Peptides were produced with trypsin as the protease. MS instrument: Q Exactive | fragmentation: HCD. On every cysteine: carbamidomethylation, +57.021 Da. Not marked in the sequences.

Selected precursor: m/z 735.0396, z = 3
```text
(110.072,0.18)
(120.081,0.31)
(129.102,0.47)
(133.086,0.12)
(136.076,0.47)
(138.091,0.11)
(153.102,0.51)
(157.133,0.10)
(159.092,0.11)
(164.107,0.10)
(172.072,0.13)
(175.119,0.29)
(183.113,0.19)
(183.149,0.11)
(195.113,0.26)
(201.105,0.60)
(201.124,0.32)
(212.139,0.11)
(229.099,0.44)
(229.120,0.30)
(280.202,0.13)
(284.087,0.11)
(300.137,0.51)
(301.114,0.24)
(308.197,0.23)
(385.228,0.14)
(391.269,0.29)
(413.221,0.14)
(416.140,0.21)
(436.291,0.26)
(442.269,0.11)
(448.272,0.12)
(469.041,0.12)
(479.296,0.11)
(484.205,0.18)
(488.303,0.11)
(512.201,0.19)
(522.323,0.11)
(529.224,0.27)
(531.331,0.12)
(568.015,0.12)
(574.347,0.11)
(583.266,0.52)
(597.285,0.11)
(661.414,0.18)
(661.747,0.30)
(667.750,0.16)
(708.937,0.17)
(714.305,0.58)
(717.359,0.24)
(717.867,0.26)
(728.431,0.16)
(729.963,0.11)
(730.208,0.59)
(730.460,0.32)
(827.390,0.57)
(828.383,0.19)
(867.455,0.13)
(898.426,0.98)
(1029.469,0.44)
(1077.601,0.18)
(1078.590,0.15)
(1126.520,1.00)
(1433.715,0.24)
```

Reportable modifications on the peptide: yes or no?
No, none.

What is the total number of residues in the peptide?
A total of 19 residues.

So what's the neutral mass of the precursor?
That works out to 2202.097 Da: (m/z − 1.00728) × 3.

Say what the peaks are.
175.119 = y1+, 583.266 = y4+, 714.305 = y5+, 827.390 = y6+, 898.426 = y7+, 1029.469 = y8+, 1126.520 = y9+, 1433.715 = y12+, 717.359 = y12++, 229.120 = b2+, 529.224 = b5+, 867.455 = b8+, 1077.601 = b10+, 512.201 = b5-NH3+, 201.124 = a2+, 300.137 = int(PMA), 301.114 = int(GNE), 308.197 = int(PPI), 413.221 = int(IPMA), 416.140 = int(DGNE), 436.291 = int(IKPP), 120.081 = immonium F, 717.867 = y12++ isotope

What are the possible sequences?
LDGNEIKPPIPMALMTCFR
ID confidence: 99%
Other possibilities: none in contention